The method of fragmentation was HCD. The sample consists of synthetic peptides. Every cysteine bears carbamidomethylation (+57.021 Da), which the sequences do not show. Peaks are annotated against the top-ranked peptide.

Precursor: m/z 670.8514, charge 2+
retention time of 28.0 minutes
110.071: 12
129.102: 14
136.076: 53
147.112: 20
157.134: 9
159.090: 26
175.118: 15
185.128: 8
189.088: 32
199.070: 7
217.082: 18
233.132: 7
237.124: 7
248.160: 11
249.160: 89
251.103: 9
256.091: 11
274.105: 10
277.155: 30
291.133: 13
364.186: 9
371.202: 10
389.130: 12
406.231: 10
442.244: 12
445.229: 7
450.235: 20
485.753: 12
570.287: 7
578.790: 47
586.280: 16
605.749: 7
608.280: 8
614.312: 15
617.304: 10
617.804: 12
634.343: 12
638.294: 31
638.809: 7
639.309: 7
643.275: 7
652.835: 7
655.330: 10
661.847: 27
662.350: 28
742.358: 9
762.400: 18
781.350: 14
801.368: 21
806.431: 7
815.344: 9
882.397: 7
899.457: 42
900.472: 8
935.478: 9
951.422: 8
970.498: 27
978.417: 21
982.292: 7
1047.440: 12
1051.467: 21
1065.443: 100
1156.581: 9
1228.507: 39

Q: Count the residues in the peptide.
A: Peptide length = 12 residues.

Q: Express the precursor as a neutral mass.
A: 1339.688 Da, calculated as (m/z − 1.00728) × 2.

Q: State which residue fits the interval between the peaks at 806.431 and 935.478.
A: A gap of 129.047 fits glutamate (E), residue mass 129.043.

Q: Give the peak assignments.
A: {"Imm-H": 110.071, "y1-H2O": 129.102, "y1": 147.112, "a2": 157.134, "Imm-W": 159.090, "b2": 185.128, "y2": 248.160, "b3": 371.202, "y4": 406.231, "b4": 442.244, "y8^2": 450.235, "y9^2": 485.753, "y10-NH3^2": 570.287, "y10^2": 578.790, "y11^2": 614.312, "y6-NH3": 617.304, "y6": 634.343, "parent-H2O^2": 661.847, "parent-NH3^2": 662.350, "y7": 762.400, "b7": 806.431, "y8": 899.457, "b8": 935.478, "y9": 970.498, "y10": 1156.581}

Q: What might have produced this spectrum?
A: LAWAHQVEGTTK
P(correct): 0.99

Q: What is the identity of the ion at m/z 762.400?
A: m/z: 762.400 | Ion: y7 | Description: the last 7 residues (QVEGTTK), charge 1+